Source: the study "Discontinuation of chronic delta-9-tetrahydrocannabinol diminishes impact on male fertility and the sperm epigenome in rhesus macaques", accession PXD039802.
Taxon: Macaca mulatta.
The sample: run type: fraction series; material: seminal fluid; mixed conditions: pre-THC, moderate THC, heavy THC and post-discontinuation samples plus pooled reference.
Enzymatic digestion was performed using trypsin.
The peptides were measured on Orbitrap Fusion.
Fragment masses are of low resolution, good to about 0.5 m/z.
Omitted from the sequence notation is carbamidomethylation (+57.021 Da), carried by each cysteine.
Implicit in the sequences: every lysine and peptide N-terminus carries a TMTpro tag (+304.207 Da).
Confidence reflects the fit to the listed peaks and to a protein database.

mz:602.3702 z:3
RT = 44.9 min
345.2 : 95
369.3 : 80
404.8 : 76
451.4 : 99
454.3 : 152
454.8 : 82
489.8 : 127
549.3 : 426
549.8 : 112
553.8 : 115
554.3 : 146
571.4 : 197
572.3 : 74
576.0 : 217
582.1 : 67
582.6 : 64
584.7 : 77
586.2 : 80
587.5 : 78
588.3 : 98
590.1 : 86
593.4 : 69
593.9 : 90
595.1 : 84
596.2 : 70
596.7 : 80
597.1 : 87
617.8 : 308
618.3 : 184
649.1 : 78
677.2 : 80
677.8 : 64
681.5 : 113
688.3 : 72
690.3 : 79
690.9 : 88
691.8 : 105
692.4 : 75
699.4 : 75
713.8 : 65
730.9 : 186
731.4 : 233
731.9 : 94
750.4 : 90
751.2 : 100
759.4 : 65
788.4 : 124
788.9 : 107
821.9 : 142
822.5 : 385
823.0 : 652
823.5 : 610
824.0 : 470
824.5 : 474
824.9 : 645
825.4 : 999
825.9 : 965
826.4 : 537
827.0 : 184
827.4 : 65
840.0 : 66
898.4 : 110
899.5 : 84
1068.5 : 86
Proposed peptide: KAVAQQPEGLR, 90%
Molecular formula: C67[13C]14H139N19[15N]4O22; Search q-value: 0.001; Residues the ladder does not order: P7-E8, L10-R11
Fragment annotation: 345.2 (y3); 571.4 (y5); 699.4 (y6); 898.4 (y8); 1068.5 (y10); 369.3 (b1++); 404.8 (b2++); 454.3 (b3++); 489.8 (b4++); 553.8 (b5++); 617.8 (b6++); 731.4 (b8++); 759.4 (b9++); 596.7 (precursor-H2O+++); 572.3 (y5 M+1)